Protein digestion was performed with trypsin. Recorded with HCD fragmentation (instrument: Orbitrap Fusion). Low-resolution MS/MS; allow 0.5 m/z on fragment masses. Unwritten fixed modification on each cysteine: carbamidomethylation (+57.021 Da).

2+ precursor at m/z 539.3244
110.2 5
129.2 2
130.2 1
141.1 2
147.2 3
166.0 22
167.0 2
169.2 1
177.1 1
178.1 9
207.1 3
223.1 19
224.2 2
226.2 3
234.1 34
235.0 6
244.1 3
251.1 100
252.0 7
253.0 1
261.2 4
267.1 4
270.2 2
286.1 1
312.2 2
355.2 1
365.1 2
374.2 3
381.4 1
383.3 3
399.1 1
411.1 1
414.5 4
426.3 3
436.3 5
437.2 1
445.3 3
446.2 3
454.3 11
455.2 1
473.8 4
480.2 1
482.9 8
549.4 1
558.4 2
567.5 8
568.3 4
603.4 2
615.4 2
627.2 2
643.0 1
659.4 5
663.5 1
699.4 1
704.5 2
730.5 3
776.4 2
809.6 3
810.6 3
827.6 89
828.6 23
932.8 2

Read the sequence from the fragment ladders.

The precursor sits at m/z 539.3244 with charge 2+, so the neutral mass is 1076.634 Da.

The y series is read from the C-terminus and starts from water plus a proton (19.018):
y1 147.2: +128.2 = K/Q
y2 261.2: +114.0 = N
y3 374.2: +113.0 = L/I
y4 445.3: +71.1 = A
y6 659.4: +214.1 = a gap consistent with D + V, or L/I + T
y7 730.5: +71.1 = A
y8 827.6: +97.1 = P
The gap from the last y ion to the whole peptide (MH+) is 250.0, which corresponds to a gap consistent with H + L/I, or S + Y

b ladder, read from the N-terminal end, beginning with a proton (1.007):
b2 251.1: +250.1 = a gap consistent with H + L/I, or S + Y
b(n) 704.5: +453.4 = a gap that this step does not resolve
(MH+ - H2O) less the final b ion: 355.1 = a gap that this step does not resolve

Putting the steps together: (250.1 Da)PA(214.1 Da)ALN(K/Q). This is not a full sequence. Mass does not tell L from I, so L stands for either.

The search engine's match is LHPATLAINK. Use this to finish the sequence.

LH weighs 250.143, for the gap of 250.1.
TL weighs 214.132, for the gap of 214.1.
Whole peptide: calculated 1076.634 Da, measured 1076.634.

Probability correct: 99%
Peak labels:
251.1  b2
827.6  y8
828.6  y8 isotope
223.1  a2
482.9  y9++
659.4  y6
110.2  imm. H
261.2  y2
414.5  y8++
809.6  y8-H2O
374.2  y3
730.5  y7
445.3  y4
244.1  y2-NH3
147.2  y1
704.5  b7
129.2  y1-H2O